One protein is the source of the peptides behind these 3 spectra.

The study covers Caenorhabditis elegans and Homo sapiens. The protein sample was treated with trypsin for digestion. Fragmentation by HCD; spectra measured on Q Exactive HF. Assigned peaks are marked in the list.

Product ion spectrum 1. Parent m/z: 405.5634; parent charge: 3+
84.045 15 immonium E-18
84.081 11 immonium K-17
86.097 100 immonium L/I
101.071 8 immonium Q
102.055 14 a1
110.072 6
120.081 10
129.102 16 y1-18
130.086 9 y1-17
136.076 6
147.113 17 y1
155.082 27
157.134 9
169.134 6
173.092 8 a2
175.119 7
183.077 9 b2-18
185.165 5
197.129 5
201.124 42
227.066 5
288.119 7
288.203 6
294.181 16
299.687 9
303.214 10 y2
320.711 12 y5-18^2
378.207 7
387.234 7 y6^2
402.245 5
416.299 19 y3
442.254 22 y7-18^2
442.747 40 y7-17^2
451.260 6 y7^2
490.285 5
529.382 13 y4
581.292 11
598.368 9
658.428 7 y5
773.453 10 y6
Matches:
  EAIQDEILRK [99%]

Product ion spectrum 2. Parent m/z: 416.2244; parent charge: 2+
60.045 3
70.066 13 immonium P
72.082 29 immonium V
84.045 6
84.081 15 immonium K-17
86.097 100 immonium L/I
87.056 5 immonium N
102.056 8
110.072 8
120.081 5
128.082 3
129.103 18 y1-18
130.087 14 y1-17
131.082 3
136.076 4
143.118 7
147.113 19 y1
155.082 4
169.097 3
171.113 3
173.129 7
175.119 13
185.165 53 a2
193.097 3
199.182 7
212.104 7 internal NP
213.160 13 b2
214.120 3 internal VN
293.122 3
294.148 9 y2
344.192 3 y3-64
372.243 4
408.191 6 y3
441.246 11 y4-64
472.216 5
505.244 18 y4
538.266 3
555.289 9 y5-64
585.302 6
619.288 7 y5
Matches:
  IVNPNM(+15.99)K [99%]

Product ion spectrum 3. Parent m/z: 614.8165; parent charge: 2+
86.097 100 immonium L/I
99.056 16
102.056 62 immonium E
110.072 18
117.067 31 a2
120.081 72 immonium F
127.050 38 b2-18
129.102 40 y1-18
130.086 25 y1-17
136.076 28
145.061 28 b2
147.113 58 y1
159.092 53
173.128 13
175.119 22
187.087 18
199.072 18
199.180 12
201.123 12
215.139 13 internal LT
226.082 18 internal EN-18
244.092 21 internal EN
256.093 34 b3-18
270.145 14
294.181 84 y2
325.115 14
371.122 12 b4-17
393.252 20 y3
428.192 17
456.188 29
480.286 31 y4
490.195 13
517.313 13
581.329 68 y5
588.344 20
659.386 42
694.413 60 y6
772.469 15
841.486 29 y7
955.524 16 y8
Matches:
  GSENFLTSVFK [99%]

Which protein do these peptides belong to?
Piwi domain-containing protein (csr-1, H2KZD5, Caenorhabditis elegans).

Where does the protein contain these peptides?
IVNPNMK (413-419), GSENFLTSVFK (649-659), EAIQDEILRK (811-820).

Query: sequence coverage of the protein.
Of 1030 residues, they cover 28 (3%).